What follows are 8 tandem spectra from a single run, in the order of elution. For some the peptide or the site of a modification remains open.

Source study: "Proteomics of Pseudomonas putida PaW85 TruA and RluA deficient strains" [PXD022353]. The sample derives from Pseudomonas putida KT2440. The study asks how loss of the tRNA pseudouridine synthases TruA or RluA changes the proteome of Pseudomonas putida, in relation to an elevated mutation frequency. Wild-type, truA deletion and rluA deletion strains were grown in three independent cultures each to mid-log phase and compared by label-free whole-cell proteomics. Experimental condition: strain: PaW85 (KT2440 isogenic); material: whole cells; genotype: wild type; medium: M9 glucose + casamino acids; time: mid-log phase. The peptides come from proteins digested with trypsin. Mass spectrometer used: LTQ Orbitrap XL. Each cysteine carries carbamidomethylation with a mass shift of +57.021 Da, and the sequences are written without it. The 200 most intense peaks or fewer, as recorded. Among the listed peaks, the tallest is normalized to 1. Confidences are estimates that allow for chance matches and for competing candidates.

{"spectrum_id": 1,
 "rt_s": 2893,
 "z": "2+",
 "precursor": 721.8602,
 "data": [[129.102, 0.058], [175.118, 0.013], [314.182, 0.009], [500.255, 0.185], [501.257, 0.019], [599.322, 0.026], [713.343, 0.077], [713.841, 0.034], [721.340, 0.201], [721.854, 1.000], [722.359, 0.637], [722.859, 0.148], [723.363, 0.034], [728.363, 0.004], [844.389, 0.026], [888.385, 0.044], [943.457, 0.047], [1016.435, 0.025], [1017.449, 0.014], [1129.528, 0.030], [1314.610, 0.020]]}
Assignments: 175.118: y1+, 500.255: y5+, 599.322: y6+, 728.363: y7+, 888.385: y8+, 1016.435: y9+, 1129.528: y10+, 1314.610: y12+, 314.182: b3+, 844.389: b7+, 943.457: b8+, 713.343: prec-NH3++, 721.854: prec++, 501.257: y5+ iso1, 713.841: prec-NH3++ iso1, 722.359: prec++ iso1, 722.859: prec++ iso2, 723.363: prec++ iso3
Best match: KGQLQCEVPGNGR - 99%

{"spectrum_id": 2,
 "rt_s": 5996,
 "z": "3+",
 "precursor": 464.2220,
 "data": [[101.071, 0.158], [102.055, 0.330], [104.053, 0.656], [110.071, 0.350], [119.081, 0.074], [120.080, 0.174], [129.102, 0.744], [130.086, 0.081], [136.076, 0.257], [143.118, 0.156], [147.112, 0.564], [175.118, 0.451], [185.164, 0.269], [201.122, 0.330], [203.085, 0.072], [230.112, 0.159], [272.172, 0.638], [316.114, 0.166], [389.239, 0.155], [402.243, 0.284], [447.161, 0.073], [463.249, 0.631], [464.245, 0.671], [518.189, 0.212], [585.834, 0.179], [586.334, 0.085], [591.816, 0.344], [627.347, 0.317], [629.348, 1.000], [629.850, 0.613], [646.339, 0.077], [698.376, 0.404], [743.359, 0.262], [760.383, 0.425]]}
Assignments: 147.112: y1+, 389.239: y3+, 646.339: y5+, 760.383: y6+, 203.085: b2+, 518.189: b5+, 129.102: y1-H2O+, 130.086: y1-NH3+, 743.359: y6-NH3+, 316.114: internal AED, 101.071: Imm-Q, 102.055: Imm-E, 104.053: Imm-M
Best match: MAEDALNEQLEK - 99%

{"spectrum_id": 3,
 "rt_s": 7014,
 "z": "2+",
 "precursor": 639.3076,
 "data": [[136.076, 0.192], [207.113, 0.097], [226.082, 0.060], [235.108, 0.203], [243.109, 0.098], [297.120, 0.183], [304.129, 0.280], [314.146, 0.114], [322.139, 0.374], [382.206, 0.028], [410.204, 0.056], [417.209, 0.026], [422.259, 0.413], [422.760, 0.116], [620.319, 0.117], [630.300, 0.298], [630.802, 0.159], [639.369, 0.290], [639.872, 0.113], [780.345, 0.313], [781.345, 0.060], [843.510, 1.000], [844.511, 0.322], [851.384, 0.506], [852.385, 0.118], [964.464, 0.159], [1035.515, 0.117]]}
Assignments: 620.319: y6+, 780.345: y7+, 851.384: y8+, 964.464: y9+, 1035.515: y10+, 243.109: b2+, 314.146: b3+, 226.082: b2-NH3+, 297.120: b3-NH3+, 410.204: b4-NH3+, 630.300: prec-H2O++, 630.802: prec-H2O++ iso1, 781.345: y7+ iso1, 852.385: y8+ iso1
Best match: QNALACAMATAR - 90%

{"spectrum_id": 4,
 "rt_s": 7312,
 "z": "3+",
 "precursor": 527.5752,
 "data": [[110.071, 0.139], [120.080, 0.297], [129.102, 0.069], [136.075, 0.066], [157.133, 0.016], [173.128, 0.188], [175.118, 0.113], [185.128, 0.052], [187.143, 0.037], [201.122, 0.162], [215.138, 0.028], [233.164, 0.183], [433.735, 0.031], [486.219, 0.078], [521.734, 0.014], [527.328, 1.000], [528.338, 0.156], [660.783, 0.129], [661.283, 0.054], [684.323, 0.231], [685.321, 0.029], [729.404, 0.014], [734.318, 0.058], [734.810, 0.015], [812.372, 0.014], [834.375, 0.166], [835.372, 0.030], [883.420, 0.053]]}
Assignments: 175.118: y1+, 486.219: y7++, 521.734: y8++, 660.783: y10++, 734.318: y11++, 834.375: b7+, 233.164: a2+, 110.071: Imm-H, 120.080: Imm-F, 136.075: Imm-Y, 661.283: y10++ iso1, 835.372: b7+ iso1
Best match: LFYDAHSEEQWR - 99%

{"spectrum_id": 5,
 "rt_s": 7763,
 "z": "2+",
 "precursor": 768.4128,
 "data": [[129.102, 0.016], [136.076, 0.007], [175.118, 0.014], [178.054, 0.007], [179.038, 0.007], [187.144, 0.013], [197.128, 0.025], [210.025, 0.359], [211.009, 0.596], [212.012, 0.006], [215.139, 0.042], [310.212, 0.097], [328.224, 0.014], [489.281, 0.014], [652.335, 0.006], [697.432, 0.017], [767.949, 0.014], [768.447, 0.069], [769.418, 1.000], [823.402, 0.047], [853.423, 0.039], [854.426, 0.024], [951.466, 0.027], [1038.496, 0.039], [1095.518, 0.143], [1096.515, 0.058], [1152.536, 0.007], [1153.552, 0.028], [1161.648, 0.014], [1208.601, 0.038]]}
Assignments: 175.118: y1+, 489.281: y4+, 652.335: y5+, 823.402: y7+, 951.466: y8+, 1038.496: y9+, 1095.518: y10+, 1208.601: y11+, 215.139: b2+, 328.224: b3+, 197.128: b2-H2O+, 310.212: b3-H2O+, 187.144: a2+, 136.076: Imm-Y, 1096.515: y10+ iso1
Best match: LTLLGSQGNYSQVR - 50%; else LTLIGSQGNYSQVR - 50%
The I/L forms fit the peaks equally well.

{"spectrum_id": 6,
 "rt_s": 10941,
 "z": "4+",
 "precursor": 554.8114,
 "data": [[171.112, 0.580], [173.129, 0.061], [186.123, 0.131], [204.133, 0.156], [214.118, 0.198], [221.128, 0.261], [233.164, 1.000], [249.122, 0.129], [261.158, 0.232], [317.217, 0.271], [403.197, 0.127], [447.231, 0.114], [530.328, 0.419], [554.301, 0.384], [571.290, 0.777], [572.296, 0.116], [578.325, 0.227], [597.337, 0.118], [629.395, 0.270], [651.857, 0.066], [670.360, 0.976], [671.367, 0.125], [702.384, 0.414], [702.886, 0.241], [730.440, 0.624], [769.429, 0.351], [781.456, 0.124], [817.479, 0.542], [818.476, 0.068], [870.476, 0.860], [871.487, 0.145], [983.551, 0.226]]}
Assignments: 204.133: y2+, 317.217: y3+, 530.328: y5+, 629.395: y6+, 730.440: y7+, 817.479: y8+, 171.112: b2+, 186.123: y2-H2O+, 818.476: y8+ iso1
Best match: AVEGLFNVKVENVSTVNVLGK - 90%

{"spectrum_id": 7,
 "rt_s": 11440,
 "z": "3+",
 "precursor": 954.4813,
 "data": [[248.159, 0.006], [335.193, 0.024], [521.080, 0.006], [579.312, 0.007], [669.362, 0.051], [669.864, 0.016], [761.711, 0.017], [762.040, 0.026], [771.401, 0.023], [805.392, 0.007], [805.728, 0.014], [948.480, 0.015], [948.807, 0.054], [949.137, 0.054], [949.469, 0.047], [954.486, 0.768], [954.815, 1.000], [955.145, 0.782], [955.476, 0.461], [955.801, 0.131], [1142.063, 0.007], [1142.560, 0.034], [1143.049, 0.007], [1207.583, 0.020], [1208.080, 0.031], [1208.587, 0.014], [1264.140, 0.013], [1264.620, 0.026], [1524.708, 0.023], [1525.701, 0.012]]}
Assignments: 248.159: y2+, 335.193: y3+, 579.312: y5+, 669.362: y11++, 771.401: b7+, 1524.708: b13+, 1142.063: b19++, 1207.583: b20++, 1264.140: b21++, 948.480: prec-H2O+++, 948.807: prec-NH3+++, 954.486: prec+++, 669.864: y11++ iso1, 949.137: prec-NH3+++ iso1, 949.469: prec-NH3+++ iso2, 954.815: prec+++ iso1, 955.145: prec+++ iso2, 955.476: prec+++ iso3, 1208.080: b20++ iso1, 1208.587: b20++ iso2, 1525.701: b13+ iso1
Best match: ARVTVEDCLEHVDNRFELVMLSTK - 90%

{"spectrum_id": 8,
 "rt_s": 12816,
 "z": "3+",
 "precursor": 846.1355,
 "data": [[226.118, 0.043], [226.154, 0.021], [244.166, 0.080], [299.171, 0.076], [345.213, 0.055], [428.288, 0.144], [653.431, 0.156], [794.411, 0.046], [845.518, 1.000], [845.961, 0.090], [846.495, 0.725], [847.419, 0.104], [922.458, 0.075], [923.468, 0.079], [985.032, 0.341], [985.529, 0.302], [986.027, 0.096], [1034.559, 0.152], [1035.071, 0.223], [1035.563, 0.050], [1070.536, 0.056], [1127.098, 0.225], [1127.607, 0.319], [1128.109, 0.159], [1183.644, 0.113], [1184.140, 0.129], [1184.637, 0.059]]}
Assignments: 428.288: y4+, 653.431: y6+, 985.032: y17++, 1034.559: y18++, 1127.098: y20++, 1183.644: y21++, 226.118: internal QP, 226.154: internal PK, 299.171: internal LGQ, 985.529: y17++ iso1, 986.027: y17++ iso2, 1127.607: y20++ iso1, 1128.109: y20++ iso2, 1184.140: y21++ iso1, 1184.637: y21++ iso2
Best match: VALGQVSQAFDHFIELQPKPLAK - 90%